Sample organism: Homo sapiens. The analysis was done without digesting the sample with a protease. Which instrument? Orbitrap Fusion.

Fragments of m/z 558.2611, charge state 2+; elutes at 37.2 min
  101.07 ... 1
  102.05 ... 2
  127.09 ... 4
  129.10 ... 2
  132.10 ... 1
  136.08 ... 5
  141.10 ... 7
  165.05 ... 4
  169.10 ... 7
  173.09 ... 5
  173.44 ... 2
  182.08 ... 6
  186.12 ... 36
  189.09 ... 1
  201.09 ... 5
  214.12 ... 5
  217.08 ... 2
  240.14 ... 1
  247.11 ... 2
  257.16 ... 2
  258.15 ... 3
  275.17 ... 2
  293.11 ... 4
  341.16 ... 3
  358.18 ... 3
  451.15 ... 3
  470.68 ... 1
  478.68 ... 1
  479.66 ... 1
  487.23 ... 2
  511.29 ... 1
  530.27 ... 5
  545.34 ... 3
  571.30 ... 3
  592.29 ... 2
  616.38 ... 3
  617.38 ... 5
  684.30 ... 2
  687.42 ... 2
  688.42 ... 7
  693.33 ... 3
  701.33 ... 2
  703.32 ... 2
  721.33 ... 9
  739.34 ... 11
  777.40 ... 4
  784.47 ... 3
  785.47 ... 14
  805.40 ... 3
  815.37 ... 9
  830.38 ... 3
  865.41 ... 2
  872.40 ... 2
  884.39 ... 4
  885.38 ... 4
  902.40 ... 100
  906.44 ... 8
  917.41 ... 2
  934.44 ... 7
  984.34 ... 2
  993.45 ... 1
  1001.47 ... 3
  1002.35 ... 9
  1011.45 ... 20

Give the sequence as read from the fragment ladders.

With a charge of 2+, the precursor at m/z 558.2611 amounts to 1114.508 Da as a neutral molecule.

From the C-terminus, the y series, with water plus one proton (19.018) as its origin:
y1 182.08: +163.06 = Y
y? 701.33: +519.25 = a stretch that the mass alone does not identify
y? 815.37: +114.04 = N
y? 902.40: +87.03 = S
y? 1001.47: +99.07 = V
Delta (MH+ - last y): 114.04 = N

From the N-terminus, the b series, with one proton (1.007) as its origin:
b2 214.12: +213.11 = a gap (could be G + R, or N + V, in either order)
b? 571.30: +357.18 = a stretch that the mass alone does not identify
b? 805.40: +234.10 = a gap (could be A + Y, or F + S, or H + P, in either order)
b? 934.44: +129.04 = E
From the last b ion up to MH+ less water: 163.06 = Y

Across the two ladders, b 571.30 to the complement of y 701.33: 156.11 = R

Sequence with mass gaps: NVSNR{234.10}EY.

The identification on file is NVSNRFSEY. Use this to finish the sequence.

Gap 234.10 -> FS (234.100)
Peptide mass: 1114.504 Da (calculated).

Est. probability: 99%
Assigned peaks: 902.40 y7, 186.12 a2, 815.37 y6, 906.44 a8, 934.44 b8, 182.08 y1, 214.12 b2, 136.08 imm(Y), 884.39 y7-H2O, 777.40 a7, 885.38 y7-NH3, 293.11 y2-H2O, 1001.47 y8, 805.40 b7, 358.18 internal SNR, 571.30 b5, 701.33 y5, 102.05 imm(E), 684.30 y5-NH3, 917.41 b8-NH3, 217.08 internal SE, 189.09 internal SE-CO
Probable second peptide in the scan: AEEPAASGRII (2+), giving 132.10 y1, 201.09 b2, 545.34 y5, 616.38 y6, 687.42 y7, 784.47 y8